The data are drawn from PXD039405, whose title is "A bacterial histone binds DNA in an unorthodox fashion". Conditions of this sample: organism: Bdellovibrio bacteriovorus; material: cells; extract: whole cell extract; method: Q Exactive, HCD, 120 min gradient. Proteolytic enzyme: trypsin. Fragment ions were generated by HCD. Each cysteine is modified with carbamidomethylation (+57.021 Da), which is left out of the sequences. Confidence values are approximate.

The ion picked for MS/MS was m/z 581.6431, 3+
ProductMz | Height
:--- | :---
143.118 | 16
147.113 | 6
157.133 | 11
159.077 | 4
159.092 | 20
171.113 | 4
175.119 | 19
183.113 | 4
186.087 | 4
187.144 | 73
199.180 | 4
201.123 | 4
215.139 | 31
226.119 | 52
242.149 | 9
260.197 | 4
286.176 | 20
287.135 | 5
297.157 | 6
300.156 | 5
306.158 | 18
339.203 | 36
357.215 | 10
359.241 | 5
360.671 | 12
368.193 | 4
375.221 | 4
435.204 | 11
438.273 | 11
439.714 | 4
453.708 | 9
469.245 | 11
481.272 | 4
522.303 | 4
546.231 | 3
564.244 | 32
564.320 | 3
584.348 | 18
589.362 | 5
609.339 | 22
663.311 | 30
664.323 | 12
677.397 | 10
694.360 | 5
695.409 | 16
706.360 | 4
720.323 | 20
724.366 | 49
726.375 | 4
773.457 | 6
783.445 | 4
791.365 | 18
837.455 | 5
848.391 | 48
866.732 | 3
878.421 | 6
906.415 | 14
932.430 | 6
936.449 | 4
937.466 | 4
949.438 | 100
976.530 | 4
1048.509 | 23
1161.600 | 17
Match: TLAAPQLVTGQVEEMR
Confidence: 99%
PTMs: none; Molecular formula: C74H127N21O25S; Calculated monoisotopic mass: 1741.9033 Da; Explained intensity: 66%; Taxon: Bdellovibrio bacteriovorus; Stretches of unproven order: T1-L2, P5-Q6
Peak assignments:
mz,ion
159.077,int. TG
175.119,y1
183.113,int. VT-18
186.087,int. GQ
187.144,a2
201.123,int. VT
215.139,b2
226.119,int. PQ
242.149,int. QL
286.176,b3
287.135,int. TGQ
297.157,int. APQ
306.158,y2
339.203,b4-18
357.215,b4
368.193,int. AAPQ
435.204,y3
438.273,int. PQLV
546.231,y4-18
564.244,y4
564.320,b6-18
663.311,y5
677.397,b7-18
695.409,b7
791.365,y6
848.391,y7
949.438,y8
1048.509,y9
1161.600,y10